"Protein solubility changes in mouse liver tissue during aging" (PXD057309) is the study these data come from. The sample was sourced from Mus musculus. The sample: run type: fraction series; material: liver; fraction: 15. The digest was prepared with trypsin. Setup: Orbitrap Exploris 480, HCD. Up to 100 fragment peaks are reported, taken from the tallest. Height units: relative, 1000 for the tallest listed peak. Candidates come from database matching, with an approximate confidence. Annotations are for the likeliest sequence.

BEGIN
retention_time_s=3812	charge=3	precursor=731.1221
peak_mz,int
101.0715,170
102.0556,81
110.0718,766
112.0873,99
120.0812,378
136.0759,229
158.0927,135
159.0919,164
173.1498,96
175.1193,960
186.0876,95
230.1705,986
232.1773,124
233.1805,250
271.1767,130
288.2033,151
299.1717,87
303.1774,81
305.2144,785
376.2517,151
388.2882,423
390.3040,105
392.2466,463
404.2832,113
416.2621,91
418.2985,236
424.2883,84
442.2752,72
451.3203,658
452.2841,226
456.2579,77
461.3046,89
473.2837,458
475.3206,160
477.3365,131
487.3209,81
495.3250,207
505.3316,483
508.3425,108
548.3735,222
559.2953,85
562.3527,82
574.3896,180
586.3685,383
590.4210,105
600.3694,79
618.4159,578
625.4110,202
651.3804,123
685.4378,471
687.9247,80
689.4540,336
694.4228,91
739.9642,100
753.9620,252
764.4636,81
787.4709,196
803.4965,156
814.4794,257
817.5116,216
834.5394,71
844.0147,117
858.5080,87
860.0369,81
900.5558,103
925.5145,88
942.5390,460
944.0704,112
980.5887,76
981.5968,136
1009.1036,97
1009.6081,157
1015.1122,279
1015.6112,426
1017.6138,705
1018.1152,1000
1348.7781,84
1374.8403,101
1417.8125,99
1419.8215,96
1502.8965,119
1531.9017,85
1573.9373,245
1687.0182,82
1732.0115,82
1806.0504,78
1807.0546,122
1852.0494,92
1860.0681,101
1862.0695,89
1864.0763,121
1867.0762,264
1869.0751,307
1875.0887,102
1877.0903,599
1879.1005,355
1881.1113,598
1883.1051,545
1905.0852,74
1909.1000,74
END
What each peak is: 175.1193 y1, 288.2033 y2, 416.2621 y3, 473.2837 y4, 586.3685 y5, 685.4378 y6, 814.4794 y7, 942.5390 y8, 1374.8403 y9, 687.9247 y9^2+, 1502.8965 y10, 1573.9373 y11, 787.4709 y11^2+, 1687.0182 y12, 844.0147 y12^2+, 900.5558 y13^2+, 392.2466 b1, 505.3316 b2, 618.4159 b3, 689.4540 b4, 817.5116 b5, 625.4110 b6^2+, 753.9620 b8^2+, 803.4965 b9^2+, 860.0369 b10^2+, 158.0927 y1-NH3, 271.1767 y2-NH3, 456.2579 y4-NH3, 925.5145 y8-NH3, 487.3209 b2-H2O, 944.0704 b12-NH3^2+, 477.3365 a2, 590.4210 a3, 299.1717 int LGQ, 101.0715 imm. Q, 102.0556 imm. E, 112.0873 imm. R-NH3, 305.2144 tag ion
Proposed sequence: (+304.21)-SLLAQK(+304.21)QEVLGQLR
Confidence: secure
Runners-up: none close
Chemical formula: C85[13C]14H173N23[15N]4O27
Calculated monoisotopic mass: 2190.3345 Da
Share of listed intensity explained: 40%
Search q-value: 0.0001
Source protein: E3 ubiquitin-protein ligase TRIM56 (Trim56, Q80VI1)
Residues: 265-278
Protein's organism: Mus musculus